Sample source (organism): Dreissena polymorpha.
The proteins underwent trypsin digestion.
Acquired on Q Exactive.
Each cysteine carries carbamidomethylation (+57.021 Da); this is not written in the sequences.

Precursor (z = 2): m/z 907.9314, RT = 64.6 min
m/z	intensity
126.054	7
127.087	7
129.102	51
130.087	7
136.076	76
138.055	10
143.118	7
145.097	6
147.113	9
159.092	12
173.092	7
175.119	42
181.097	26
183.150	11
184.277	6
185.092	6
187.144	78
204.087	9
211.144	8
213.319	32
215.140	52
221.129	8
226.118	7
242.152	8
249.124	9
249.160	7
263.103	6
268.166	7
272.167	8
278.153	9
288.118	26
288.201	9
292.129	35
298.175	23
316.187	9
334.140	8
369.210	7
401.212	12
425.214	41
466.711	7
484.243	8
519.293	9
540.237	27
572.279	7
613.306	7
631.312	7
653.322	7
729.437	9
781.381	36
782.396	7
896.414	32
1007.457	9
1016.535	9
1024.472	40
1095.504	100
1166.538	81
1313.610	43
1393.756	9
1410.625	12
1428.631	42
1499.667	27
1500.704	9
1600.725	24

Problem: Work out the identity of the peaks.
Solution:
175.119,y1
425.214,y3
540.237,y4
653.322,y5
781.381,y6
896.414,y7
1024.472,y8
1095.504,y9
1166.538,y10
1313.610,y11
1428.631,y12
1499.667,y13
1600.725,y14
215.140,b2
316.187,b3
1007.457,y8-17
1410.625,y12-18
298.175,b3-18
369.210,b4-18
484.243,b5-18
631.312,b6-18
187.144,a2
145.097,internal TA-28
173.092,internal TA
263.103,internal DF
288.118,internal TAD
334.140,internal ADF
136.076,Y immonium

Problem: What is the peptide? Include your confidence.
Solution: TLTADFAAQDQLDSYR (99%)

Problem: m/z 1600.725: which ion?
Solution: m/z 1600.725 is due to y14, that is, the last 14 residues (TADFAAQDQLDSYR), charge 1+.

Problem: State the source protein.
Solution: RRM domain-containing protein (DPMN_178110, A0A9D4E9Z9), residues 261 to 276.